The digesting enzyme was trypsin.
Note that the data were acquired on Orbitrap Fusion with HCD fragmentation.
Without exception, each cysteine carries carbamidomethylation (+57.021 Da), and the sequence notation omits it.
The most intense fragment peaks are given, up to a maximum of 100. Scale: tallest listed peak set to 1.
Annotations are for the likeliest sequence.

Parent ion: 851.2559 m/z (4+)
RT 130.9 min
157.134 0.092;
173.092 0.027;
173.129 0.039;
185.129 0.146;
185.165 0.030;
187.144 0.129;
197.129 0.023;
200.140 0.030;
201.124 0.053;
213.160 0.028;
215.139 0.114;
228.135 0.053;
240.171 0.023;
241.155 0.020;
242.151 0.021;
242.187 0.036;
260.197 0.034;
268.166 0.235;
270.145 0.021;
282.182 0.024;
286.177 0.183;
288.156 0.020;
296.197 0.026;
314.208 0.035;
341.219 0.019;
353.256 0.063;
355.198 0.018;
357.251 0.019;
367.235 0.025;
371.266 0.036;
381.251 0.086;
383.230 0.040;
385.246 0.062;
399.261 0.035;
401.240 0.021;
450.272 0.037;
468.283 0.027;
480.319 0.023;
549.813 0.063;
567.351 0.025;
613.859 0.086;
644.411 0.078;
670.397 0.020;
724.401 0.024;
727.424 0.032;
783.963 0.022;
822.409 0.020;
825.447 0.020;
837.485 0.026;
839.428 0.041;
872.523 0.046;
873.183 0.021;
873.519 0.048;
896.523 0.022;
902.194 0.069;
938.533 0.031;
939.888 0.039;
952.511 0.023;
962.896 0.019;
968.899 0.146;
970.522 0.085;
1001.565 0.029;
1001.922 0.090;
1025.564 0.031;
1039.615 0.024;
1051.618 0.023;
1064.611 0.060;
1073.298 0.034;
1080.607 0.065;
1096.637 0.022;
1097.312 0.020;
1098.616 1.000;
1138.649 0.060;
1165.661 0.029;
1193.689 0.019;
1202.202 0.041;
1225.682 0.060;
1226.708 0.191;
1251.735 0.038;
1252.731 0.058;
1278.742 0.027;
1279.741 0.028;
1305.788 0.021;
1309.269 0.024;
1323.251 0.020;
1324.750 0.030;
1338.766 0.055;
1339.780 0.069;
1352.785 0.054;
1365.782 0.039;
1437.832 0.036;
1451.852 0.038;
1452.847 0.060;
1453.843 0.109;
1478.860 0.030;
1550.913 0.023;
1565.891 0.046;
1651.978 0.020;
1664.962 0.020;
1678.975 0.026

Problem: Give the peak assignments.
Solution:
| m/z | ion |
|---|---|
| 260.197 | y2 +IK |
| 644.411 | y5 +RVE |
| 872.523 | y7 +ID |
| 1001.565 | y8 +E |
| 1098.616 | y9 +P |
| 549.813 | y9++ |
| 1226.708 | y10 +K |
| 613.859 | y10++ |
| 670.397 | y11++ +I |
| 1453.843 | y12 +N |
| 727.424 | y12++ |
| 783.963 | y13++ +I |
| 1202.202 | y20++ |
| 1252.731 | y21++ +T |
| 1309.269 | y22++ +L |
| 873.183 | y22+++ |
| 1352.785 | y23++ +S |
| 902.194 | y23+++ |
| 939.888 | y24+++ +L |
| 1452.847 | y25++ +S |
| 968.899 | y25+++ |
| 1001.922 | y26+++ +V |
| 1039.615 | y27+++ +L |
| 1073.298 | y28+++ +T |
| 185.129 | b2 +IA |
| 286.177 | b3 +T |
| 399.261 | b4 +L |
| 242.187 | y2-H2O |
| 1080.607 | y9-H2O |
| 896.523 | y15-NH3++ |
| 1193.689 | y20-NH3++ |
| 268.166 | b3-H2O |
| 381.251 | b4-H2O |
| 480.319 | b5-H2O |
| 567.351 | b6-H2O |
| 157.134 | a2 |
| 371.266 | a4 |
| 173.092 | internal AT |
| 173.129 | internal SL-CO |
| 185.165 | internal LV-CO |
| 187.144 | internal TL-CO |
| 197.129 | internal TL-H2O |
| 200.140 | internal IN-CO |
| 201.124 | internal SL |
| 213.160 | internal LV |
| 215.139 | internal TL |
| 228.135 | internal IN |
| 270.145 | internal SLS-H2O |
| 288.156 | internal SLS |
| 296.197 | internal TLV-H2O |
| 314.208 | internal TLV |
| 341.219 | internal IIN |
| 355.198 | internal KPE |
| 385.246 | internal ATLV |
| 401.240 | internal TLVS |
| 468.283 | internal IKPE |
| 724.401 | internal PLRIDE |
| 873.519 | y22+++ 13C |

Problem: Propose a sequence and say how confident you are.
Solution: IATLVSLSLTPLRIDEIINIKPEIDRVEIK - 0.99

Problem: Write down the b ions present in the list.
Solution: b2, b3 and b4.

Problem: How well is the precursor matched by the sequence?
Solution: The computed m/z is 851.2550; the error is therefore +1.1 ppm.

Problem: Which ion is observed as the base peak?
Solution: m/z 1098.616 is identified as y9, representing the last 9 residues (PEIDRVEIK), charge 1+.